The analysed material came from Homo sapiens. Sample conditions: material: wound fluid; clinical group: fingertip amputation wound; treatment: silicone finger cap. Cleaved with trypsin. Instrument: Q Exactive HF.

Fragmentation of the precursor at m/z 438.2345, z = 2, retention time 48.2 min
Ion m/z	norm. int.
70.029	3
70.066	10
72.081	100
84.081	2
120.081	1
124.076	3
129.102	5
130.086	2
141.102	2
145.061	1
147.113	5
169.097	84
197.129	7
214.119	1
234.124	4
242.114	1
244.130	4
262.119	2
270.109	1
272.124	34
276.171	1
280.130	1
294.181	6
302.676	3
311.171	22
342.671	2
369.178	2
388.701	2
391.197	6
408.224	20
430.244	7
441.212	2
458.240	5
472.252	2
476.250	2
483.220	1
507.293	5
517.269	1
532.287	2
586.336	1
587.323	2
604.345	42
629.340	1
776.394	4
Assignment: VD(cam)PVNFK
Confidence: strong, 90%
PTMs: carbamidomethylation on D2
Elemental formula: C40H62N10O12
Calculated monoisotopic mass: 874.4549 Da
Precursor error: -0.5 ppm
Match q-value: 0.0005
Measured neutral mass: 874.454 Da
Stretches of unproven order: none
Identified fragments: 70.066: imm. P, 72.081: imm. V, 84.081: imm. K-NH3, 120.081: imm. F, 129.102: y_1-H2O, 130.086: y_1-NH3, 147.113: y_1, 197.129: PV internal, 214.119: VN internal, 234.124: NF-CO internal, 242.114: D(cam)P-CO internal, 244.130: a_2, 262.119: NF internal, 270.109: D(cam)P internal, 272.124: b_2, 276.171: y_2-H2O, 294.181: y_2, 302.676: y_5++, 311.171: PVN internal, 369.178: b_3, 388.701: y_6++, 391.197: y_3-NH3, 408.224: y_3, 458.240: PVNF internal, 483.220: D(cam)PVN internal, 507.293: y_4, 587.323: y_5-NH3, 604.345: y_5, 776.394: y_6